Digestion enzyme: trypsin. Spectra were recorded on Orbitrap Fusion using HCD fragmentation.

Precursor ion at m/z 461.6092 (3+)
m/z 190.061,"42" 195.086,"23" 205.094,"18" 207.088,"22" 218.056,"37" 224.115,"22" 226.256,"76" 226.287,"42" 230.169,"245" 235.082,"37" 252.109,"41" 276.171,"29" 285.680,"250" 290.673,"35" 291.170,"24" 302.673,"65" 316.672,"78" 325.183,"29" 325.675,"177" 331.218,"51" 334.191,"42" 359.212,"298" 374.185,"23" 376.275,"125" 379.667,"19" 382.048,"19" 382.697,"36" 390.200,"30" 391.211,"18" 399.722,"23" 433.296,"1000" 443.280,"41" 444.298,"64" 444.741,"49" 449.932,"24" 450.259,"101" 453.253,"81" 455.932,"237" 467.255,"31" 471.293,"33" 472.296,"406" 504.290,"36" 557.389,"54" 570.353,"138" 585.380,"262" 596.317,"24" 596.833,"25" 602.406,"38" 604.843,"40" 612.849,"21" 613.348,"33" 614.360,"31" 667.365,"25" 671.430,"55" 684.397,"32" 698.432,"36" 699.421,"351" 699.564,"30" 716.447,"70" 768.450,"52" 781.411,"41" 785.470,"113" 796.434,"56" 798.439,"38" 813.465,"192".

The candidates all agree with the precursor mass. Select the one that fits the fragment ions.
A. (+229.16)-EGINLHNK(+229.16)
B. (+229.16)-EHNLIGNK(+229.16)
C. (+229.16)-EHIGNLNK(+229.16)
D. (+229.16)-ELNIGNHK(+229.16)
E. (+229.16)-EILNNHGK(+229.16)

Answer: E, (+229.16)-EILNNHGK(+229.16). Count the b and y ions that match: 2 for A, 2 for B, 2 for C, 5 for D and 12 for E.

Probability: 0.99
Peaks accounted for:
y2 433.296
b2 472.296
b4 699.421
b1 359.212
b3 585.380
y3++ 285.680
intact tag 230.169
p-NH3+++ 455.932
b5 813.465
y3 570.353
y1 376.275
a5 785.470
a2 444.298
b5-NH3 796.434
a4 671.430
a3 557.389
a1 331.218
y4-NH3++ 334.191
internal-NH 252.109
y5-NH3 781.411
y5 798.439
y7-NH3++ 504.290
y4 684.397
b6-NH3++ 467.255
y4-NH3 667.365
internal-HG 195.086
y5++ 399.722
internal-NH-CO 224.115
y5-NH3++ 391.211